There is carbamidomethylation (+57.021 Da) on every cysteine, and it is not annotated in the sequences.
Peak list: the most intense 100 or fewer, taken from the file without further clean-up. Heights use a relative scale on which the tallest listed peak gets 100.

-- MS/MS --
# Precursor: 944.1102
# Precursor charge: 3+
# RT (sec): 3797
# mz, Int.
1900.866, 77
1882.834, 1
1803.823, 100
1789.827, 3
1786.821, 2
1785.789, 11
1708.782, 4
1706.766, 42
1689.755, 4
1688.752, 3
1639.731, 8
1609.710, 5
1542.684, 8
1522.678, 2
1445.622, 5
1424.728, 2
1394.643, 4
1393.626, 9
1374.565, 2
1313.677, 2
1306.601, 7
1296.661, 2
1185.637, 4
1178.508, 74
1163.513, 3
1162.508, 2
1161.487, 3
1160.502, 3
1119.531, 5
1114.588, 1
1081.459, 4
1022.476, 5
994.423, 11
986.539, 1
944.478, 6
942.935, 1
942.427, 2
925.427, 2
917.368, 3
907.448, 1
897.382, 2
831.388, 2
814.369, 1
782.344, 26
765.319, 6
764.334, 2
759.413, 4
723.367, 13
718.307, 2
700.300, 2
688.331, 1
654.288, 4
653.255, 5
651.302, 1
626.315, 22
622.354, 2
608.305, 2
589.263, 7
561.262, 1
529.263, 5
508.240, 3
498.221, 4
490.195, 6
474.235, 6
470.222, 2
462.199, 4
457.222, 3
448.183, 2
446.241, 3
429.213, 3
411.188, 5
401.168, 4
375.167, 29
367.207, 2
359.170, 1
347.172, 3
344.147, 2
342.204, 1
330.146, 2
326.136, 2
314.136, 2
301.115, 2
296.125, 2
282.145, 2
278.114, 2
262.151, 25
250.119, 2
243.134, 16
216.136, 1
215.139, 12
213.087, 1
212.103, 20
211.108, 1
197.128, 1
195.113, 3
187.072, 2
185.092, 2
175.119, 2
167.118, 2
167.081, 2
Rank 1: IEVDPNYVPPPSESKP[+15.9949]APDQGYGDSR, 40%; IEVDPNYVPPPSESKPAP[+15.9949]DQGYGDSR, 15%
Assignments (first sequence):
175.119  y1
262.151  y2
654.288  y6
782.344  y7
994.423  y9
1178.508  y11
1306.601  y12
1393.626  y13
1522.678  y14
1609.710  y15
1706.766  y16
1803.823  y17
1900.866  y18
243.134  b2
342.204  b3
831.388  b7
359.170  y3-H2O
764.334  y7-H2O
765.319  y7-NH3
1160.502  y11-H2O
1161.487  y11-NH3
1688.752  y16-H2O
1785.789  y17-H2O
942.427  y18-NH3++
651.302  b6-NH3
814.369  b7-NH3
215.139  a2
167.081  internal PS-H2O
167.118  internal PP-CO
185.092  internal PS
195.113  internal PP
197.128  internal VP
212.103  internal PN
213.087  internal DP
216.136  internal SK
250.119  internal NY-CO
278.114  internal NY
282.145  internal PPS
296.125  internal PSE-H2O
301.115  internal DQG
314.136  internal PSE
326.136  internal EVD-H2O
344.147  internal EVD
375.167  internal PNY
401.168  internal PSES
411.188  internal PPSE
474.235  internal PNYV
490.195  internal DPNY
498.221  internal PPSES
508.240  internal PPPSE
529.263  internal PSESK
626.315  internal PPSESK
942.935  y18-NH3++ iso1
1689.755  y16-H2O iso1

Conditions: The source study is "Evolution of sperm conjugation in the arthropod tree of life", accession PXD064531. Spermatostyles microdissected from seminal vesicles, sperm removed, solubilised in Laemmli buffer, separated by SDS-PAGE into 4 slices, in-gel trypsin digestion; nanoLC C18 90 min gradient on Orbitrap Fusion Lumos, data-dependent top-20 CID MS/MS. Experimental condition: organism: Cuerna striata; material: spermatostyles (pooled from several males); extract: SDS-PAGE gel slice, in-gel tryptic digest; fraction: gel slice 3. Protease for the digest: trypsin. The spectra were recorded on Orbitrap Fusion Lumos.